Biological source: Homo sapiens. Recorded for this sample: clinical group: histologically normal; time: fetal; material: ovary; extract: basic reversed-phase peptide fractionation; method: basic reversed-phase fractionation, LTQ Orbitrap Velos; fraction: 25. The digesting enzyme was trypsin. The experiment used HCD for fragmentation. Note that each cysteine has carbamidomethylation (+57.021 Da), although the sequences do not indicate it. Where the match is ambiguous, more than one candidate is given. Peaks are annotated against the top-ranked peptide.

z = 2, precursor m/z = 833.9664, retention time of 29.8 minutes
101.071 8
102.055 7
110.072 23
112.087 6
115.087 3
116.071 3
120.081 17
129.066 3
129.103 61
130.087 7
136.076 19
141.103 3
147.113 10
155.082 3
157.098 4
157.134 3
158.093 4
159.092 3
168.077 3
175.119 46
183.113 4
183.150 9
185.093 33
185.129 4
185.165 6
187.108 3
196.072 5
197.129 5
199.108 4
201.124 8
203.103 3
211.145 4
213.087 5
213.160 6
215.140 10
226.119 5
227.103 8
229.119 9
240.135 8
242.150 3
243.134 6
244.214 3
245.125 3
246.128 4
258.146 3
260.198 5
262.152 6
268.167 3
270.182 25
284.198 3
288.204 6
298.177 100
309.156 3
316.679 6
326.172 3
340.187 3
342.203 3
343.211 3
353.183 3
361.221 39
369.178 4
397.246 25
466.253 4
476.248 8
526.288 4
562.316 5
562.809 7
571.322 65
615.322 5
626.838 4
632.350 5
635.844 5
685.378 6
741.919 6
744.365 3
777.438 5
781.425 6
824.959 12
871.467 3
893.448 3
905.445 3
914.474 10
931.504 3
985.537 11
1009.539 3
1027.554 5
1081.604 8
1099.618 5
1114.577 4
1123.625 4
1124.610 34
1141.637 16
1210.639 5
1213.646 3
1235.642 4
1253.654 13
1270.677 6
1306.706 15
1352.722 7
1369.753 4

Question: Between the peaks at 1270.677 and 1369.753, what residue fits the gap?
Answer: The separation is 99.076, consistent with valine (V) at residue mass 99.068.

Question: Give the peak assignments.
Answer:
imm(E)	102.06
imm(R-NH3)	112.09
a2	157.10
int AL-CO	157.13
y1-NH3	158.09
y1	175.12
int PL-CO	183.15
b2	185.09
int AL	185.13
int LV-CO	185.17
int VS	187.11
int EP-CO	199.11
int VE-CO	201.12
int PL	211.15
int LV	213.16
int LE-CO	215.14
int EP	227.10
int VE	229.12
int LE	243.13
y2-NH3	245.13
y2	262.15
int PLG	268.17
a3	270.18
int ALV	284.20
b3	298.18
int VEP	326.17
int EPL	340.19
int LVE	342.20
y3-H2O	343.21
y3	361.22
b4	397.25
y8++	466.25
y4	476.25
b5	526.29
y10-H2O++	562.32
y10-NH3++	562.81
y10++	571.32
y5-NH3	615.32
y11-H2O++	626.84
y5	632.35
y11++	635.84
y12++	685.38
y13++	741.92
y6-NH3	744.37
y14++	777.44
precursor-H2O++	824.96
y8-NH3	914.47
y8	931.50
y9-NH3	1027.55
y10-H2O	1123.63
y10-NH3	1124.61
y10	1141.64
y11-NH3	1253.65
y11	1270.68
b12	1306.71
y12-NH3	1352.72
y12	1369.75

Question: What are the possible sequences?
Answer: (+42.01)-AALVEPLGLERDVSR
Match confidence: confident, 99%

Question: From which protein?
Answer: Protein lin-7 homolog B (LIN7B, Q9HAP6), residues 2 to 16.

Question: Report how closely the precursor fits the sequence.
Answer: m/z calculated: 833.9598. Resulting error: +8.0 ppm.

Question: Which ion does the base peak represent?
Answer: Ion b3 is the peak at m/z 298.177: the first 3 residues (AAL), charge 1+.